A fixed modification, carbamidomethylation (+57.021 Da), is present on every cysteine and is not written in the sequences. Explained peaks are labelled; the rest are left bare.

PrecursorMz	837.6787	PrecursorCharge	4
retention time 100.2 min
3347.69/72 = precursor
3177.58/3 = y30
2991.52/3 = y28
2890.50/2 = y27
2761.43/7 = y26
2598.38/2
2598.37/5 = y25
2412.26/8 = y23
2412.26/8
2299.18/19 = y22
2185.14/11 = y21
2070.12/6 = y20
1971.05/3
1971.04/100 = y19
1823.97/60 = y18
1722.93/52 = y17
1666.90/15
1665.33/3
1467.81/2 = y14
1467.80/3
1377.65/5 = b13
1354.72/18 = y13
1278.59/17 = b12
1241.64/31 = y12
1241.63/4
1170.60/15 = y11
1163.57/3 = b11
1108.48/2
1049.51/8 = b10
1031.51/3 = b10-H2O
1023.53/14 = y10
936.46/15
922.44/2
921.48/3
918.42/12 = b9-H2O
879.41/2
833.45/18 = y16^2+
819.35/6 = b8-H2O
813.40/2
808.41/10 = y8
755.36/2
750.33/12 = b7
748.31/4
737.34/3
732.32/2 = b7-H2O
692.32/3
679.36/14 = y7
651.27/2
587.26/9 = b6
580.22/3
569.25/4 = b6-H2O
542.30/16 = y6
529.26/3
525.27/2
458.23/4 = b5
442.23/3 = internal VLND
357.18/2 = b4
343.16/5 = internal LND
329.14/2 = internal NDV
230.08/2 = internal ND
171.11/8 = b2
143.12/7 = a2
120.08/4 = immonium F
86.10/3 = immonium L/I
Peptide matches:
  AVADTEYSVLNDVFTGPTLIAFSKEHPGAAAR: high
PTMs: none
Monoisotopic mass: 3346.6834 Da
Precursor error: +0.7 ppm
Matched intensity: 88%
Protein: Large ribosomal subunit protein uL10 (rplJ, A0A1T3AAK7)
Protein's organism: Pseudomonas fluorescens
Residues whose order the peaks leave open: A1-V2, A3-D4, S8-V9, P17-T18, S23-K24, P27-R32

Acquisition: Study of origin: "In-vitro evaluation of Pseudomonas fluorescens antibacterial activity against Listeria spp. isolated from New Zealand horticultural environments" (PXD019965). Material from Pseudomonas fluorescens was analysed. Sample conditions: material: cells; medium: BHI broth; time: 24 h growth; extract: whole-cell lysate, tryptic digest. Enzymatic digestion was performed using trypsin. Instrument: TripleTOF 6600.